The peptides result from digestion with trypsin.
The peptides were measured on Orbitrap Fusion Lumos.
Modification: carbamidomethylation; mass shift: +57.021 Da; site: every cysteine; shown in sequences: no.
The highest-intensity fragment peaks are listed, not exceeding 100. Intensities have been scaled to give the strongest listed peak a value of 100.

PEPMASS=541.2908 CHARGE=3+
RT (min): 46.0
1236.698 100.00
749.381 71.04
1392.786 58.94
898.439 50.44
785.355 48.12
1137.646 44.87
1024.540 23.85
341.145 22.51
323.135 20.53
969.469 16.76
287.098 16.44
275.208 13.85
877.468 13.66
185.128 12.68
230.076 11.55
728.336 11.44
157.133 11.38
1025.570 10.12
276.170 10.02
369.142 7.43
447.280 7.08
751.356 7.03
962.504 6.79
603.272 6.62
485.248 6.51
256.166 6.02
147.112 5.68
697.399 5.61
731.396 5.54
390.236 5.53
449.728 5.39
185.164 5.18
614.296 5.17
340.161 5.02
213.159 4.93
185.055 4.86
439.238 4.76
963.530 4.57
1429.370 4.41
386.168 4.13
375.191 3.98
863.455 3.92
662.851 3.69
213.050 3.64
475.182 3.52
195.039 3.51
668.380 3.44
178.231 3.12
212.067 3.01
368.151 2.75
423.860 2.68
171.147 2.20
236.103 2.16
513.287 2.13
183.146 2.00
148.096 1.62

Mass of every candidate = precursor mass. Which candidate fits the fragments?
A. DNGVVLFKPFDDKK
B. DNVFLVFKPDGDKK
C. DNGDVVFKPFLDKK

The answer is A, DNGVVLFKPFDDKK. Match counts for b and y ions: 15 for A, 6 for B and 7 for C.

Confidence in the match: secure
Labelled peaks: {"y1": 147.112, "y2": 275.208, "y3": 390.236, "y6": 749.381, "y6^2": 375.191, "y7": 877.468, "y7^2": 439.238, "y8": 1024.540, "y9": 1137.646, "y10": 1236.698, "y11^2": 668.380, "y12": 1392.786, "b2": 230.076, "b3": 287.098, "b4": 386.168, "b2-H2O": 212.067, "b2-NH3": 213.050, "b4-H2O": 368.151, "b4-NH3": 369.142, "internal VL-CO": 185.164, "internal VL": 213.159, "internal GVV": 256.166, "internal FK": 276.170, "internal PFDD": 475.182, "internal PFDDK": 603.272}
Probably co-isolated: LALGNEFYR, 2+, precursor 541.78. Ions: b2 185.128, y3 485.248, y5 728.336, y6 785.355, y7 898.439